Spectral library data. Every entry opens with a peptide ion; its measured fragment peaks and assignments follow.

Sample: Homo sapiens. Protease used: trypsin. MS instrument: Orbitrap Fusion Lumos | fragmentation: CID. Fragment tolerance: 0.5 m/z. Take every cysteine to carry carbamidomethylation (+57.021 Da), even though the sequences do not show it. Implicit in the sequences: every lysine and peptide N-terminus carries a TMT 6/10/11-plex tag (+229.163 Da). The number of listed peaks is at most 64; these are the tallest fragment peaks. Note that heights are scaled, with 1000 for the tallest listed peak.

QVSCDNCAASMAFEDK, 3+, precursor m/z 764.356
230.25 22
313.34 19
376.31 217 y1
457.39 85 b2
473.37 21 y2-H2O
490.40 19
491.37 332 y2
492.50 28 y2 isotope
501.73 32
512.44 20
528.69 47
537.34 113
544.37 22 b3
547.29 87 b7++
564.30 22 y8++
566.26 28
574.04 26
582.79 150 b8++
583.44 27
602.43 45 y3-H2O
609.55 55
618.40 332 b9++
619.57 42
620.41 341 y3
621.49 25 y3 isotope
644.33 38
647.92 21
652.30 25
652.91 581 b10-H2O++
661.84 238 b10++
680.35 19
681.21 21
704.34 28 b4
718.42 495 b11-H2O++
727.47 53 b11++
731.69 68
732.42 1000
733.18 41
749.43 57 y4-H2O
752.45 30
753.90 45 b12-H2O++
755.52 24
796.46 27
820.44 39 y5-H2O
827.66 26
836.48 312 b13++
838.47 299 y5
839.48 33 y5 isotope
892.13 25
901.00 181 b14++
909.57 19
933.44 28 b6
958.45 61
969.51 51 y6
1038.52 24 y7-H2O
1056.55 58 y7
1093.49 41 b7
1164.53 62 b8
1235.55 119 b9
1236.44 21 b9 isotope
1304.53 71
1305.62 27
1322.53 40 b10
1453.60 36 b11
Estimated confidence: 0.99

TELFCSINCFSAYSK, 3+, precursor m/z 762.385
376.26 666 y1
377.22 126 y1 isotope
463.31 872 y2
464.28 205 y2 isotope
489.26 76
532.00 97 b7-H2O++
546.50 57 y7++
573.29 104 b3
590.23 74
603.27 51 y8++
603.90 50
626.36 721 y3
627.36 306 y3 isotope
632.15 51
632.83 127
677.71 257 b9++
678.38 379
679.30 52
697.39 286 y4
698.40 119 y4 isotope
706.17 561
706.98 76
720.47 177 b4
721.48 62 b4 isotope
726.59 66
737.80 101
741.60 60
742.52 68 b10-H2O++
744.88 75
750.80 293
751.78 159
776.17 92
784.46 266 y5
785.49 201
786.24 242
786.89 125
795.33 326 b11++
807.98 51
812.43 57
813.25 82
821.21 209
821.94 1000
830.20 89
830.89 202 b12++
855.80 89
880.52 147 b5
881.47 148
890.30 109
903.50 124
911.81 106 b13++
912.49 942
931.49 73 y6
932.55 55 y6 isotope
941.85 67
946.76 267
947.43 127
955.39 90 b14++
955.99 890
968.57 51
1080.53 208 b7
1081.54 200
1194.56 84 b8
1195.55 65 b8 isotope
1355.60 64
Estimated confidence: 0.99

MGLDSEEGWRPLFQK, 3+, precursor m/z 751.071
230.15 69
361.21 45 b1
376.24 100 y1
418.38 40
431.30 48 y5++
487.36 30
503.31 36 a3
504.33 64 y2
531.30 37 b3
622.33 120 y8-NH3++ or y8-H2O++
627.67 43
630.95 708 y8++
645.54 30
646.37 584 b4
647.36 64 b4 isotope
651.40 110 y3
662.74 32
681.95 59
686.61 80
694.79 69
695.62 782 y9++ or b10++
696.50 75
702.03 51
707.33 64
715.55 33
720.45 50
723.36 79
729.79 51
730.88 30
733.25 77 b5
735.10 72
735.90 36
741.58 33
742.43 30
745.11 40
794.66 54
802.68 45
803.54 1000 y11++
813.46 84
834.43 54 a6
843.42 37
844.55 54
860.76 91 y12++
861.50 572 y5
862.41 319
863.41 50
874.60 42 b13++
891.38 65
917.55 40 y13++
938.56 105 b14++
946.10 318 y14++
947.44 82
963.43 33
991.44 285 b7
992.42 34 b7 isotope
1011.59 263
1030.13 33
1038.64 135
1040.08 146
1047.27 828
1048.27 654
1049.08 490
1234.54 48 b9
1373.61 58 b10-NH3
Estimated confidence: 0.99

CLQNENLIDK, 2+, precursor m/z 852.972
362.15 68 a1
376.30 657 y1
377.26 158 y1 isotope
390.18 155 b1
391.17 42 b1 isotope
475.30 44 a2
491.29 178 y2
492.28 65 y2 isotope
503.29 99 b2
504.32 35 b2 isotope
603.31 33 a3
604.39 122 y3
605.36 49 y3 isotope
631.30 160 b3
632.32 94
717.46 61 y4
718.43 54
745.37 93 b4
746.45 91
774.53 56
807.89 120
821.51 66
823.65 39
830.66 80
831.49 146 y5
832.46 132
835.47 102
836.40 420
837.19 47
844.82 474 precursor-NH3++
874.46 117 b5
875.41 114
960.53 55 y6
961.60 83
988.45 64 b6
989.43 116
1074.53 116 y7
1075.58 172
1101.56 103 b7
1102.52 190
1185.59 54 y8-NH3
1186.65 66 a8
1202.64 37 y8
1203.66 129
1214.57 82 b8
1215.61 260
1312.68 37 b9-NH3
1313.67 99
1315.70 46 y9
1316.71 182
1329.60 252 b9
1330.63 1000
1331.62 108
1347.66 35
1348.64 100
1476.76 102
1530.70 52
1531.73 41
1533.68 44
1547.79 237
1548.78 219
1549.74 104
1550.74 175
1551.73 176
Estimated confidence: 0.99

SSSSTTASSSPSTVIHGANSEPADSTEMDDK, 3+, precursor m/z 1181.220
376.21 208 y1 or a2
491.28 235 y2 or b3
578.27 108 b4
737.28 120 y4
740.07 135
851.54 183 b7
866.36 108 y5
874.33 325 b16++
902.66 272 b17++
903.43 145
938.28 419 b18++ or b8
939.25 187
966.82 129 y16++
967.62 398 y6
995.22 238 b19++
996.06 190
1023.51 183 y17++
1024.54 156
1026.47 109
1030.07 193
1054.51 610 y7
1055.49 402 y7 isotope
1056.48 136
1093.81 107
1094.56 706
1095.41 243
1103.30 821 b21++
1103.97 520
1112.46 354 b10
1113.48 252 b10 isotope
1114.53 106
1169.70 112 y8
1216.23 254
1236.61 152
1244.83 616 b24++
1245.57 768
1337.65 777 y10
1338.60 1000 b26++
1339.56 373
1346.83 183
1403.81 154
1467.68 128
1496.66 145 b14
1497.69 258
1518.23 241
1526.95 650
1553.61 123 y12
1554.63 165
1575.55 115
1584.65 813
1609.80 340 b15
1610.78 537
1611.70 263
1667.66 109 y13
1668.69 208
1693.09 154
1693.90 138
1695.03 115
1779.65 113
1795.71 264 y15
1796.71 438
1797.70 268
1933.74 136
1934.71 107
Estimated confidence: 0.99